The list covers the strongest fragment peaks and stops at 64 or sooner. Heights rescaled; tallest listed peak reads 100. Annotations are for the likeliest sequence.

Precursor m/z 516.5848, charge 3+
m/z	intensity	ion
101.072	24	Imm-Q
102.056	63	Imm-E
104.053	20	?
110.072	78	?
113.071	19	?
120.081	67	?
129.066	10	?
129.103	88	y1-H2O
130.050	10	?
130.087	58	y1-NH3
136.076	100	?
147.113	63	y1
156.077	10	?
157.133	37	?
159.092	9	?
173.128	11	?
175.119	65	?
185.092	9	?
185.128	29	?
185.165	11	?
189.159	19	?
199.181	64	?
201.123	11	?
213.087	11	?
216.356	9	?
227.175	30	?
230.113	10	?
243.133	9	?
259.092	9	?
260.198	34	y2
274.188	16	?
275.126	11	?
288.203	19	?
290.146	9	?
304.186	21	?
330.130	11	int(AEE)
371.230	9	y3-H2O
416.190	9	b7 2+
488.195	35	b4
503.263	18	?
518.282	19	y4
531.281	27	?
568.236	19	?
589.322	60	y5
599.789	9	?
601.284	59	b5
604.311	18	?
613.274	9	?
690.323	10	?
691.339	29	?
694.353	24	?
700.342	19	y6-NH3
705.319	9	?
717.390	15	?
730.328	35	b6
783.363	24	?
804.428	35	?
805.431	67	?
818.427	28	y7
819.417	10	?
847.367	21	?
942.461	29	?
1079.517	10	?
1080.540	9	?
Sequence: KN[+0.9840]DELETQAEELK [probable]
Formula: C64H106N16O28
Calculated monoisotopic mass: 1546.7362 Da
Precursor error: -2.4 ppm
Bond coverage: 8 of 12
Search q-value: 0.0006
From protein: CAP-Gly domain-containing linker protein 1 (CLIP1, O42184)
Protein positions: 1048-1060

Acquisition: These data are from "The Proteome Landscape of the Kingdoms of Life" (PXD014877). Experimental condition: organism: Gallus gallus; fraction: high-pH fraction 7. Proteins were proteolysed with trypsin. The fragmentation method was HCD, and the measurements were made on Q Exactive.